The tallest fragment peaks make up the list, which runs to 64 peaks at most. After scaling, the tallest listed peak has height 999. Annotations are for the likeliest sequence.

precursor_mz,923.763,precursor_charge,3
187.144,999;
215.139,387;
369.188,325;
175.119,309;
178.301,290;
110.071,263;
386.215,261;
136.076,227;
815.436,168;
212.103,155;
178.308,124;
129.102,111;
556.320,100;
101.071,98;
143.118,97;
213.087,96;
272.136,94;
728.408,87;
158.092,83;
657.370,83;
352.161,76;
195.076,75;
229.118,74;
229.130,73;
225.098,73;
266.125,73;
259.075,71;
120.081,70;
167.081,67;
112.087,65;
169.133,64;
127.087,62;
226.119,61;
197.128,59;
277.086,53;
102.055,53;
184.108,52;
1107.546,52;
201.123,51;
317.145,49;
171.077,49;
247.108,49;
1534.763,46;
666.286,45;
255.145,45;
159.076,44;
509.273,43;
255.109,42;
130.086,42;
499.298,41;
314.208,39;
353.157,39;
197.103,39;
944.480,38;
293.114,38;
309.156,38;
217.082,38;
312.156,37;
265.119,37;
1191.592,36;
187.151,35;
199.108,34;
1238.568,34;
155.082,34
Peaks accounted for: {"y1": 175.12, "y3": 386.22, "y4": 499.30, "y5": 556.32, "y6": 657.37, "y7": 728.41, "y8": 815.44, "y9": 944.48, "y10": 1107.55, "b2": 215.14, "b3": 314.21, "y1-NH3": 158.09, "y2-NH3": 272.14, "y3-NH3": 369.19, "b2-H2O": 197.13, "a2": 187.14, "SA internal": 159.08, "PN-CO internal": 184.11, "SH-CO internal": 197.10, "VE-CO internal": 201.12, "PN internal": 212.10, "ES internal": 217.08, "SH internal": 225.10, "VE internal": 229.12, "EM[Oxidation]-H2O internal": 259.08, "YE-CO internal": 265.12, "HQ internal": 266.13, "EM[Oxidation] internal": 277.09, "YE internal": 293.11, "SATG internal": 317.15, "SHQ internal": 353.16, "immonium Q": 101.07, "immonium E": 102.06, "immonium H": 110.07, "immonium R-NH3": 112.09, "immonium Y": 136.08}
Sequence: TLVEM[Oxidation]TESHQTLEM[Oxidation]YESATGIPNR
Confidence in the match: 0.90
Modified residues: oxidation on M5 and oxidation on M14
Elemental formula: C115H185N31O44S2
Calculated monoisotopic mass: 2768.2633 Da
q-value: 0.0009
Precursor neutral mass: 2768.267 Da

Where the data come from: The sample was taken from Scylla paramamosain. Peptides were produced with trypsin as the protease. Peptides were fragmented with HCD and the spectra were recorded on Orbitrap Fusion Lumos.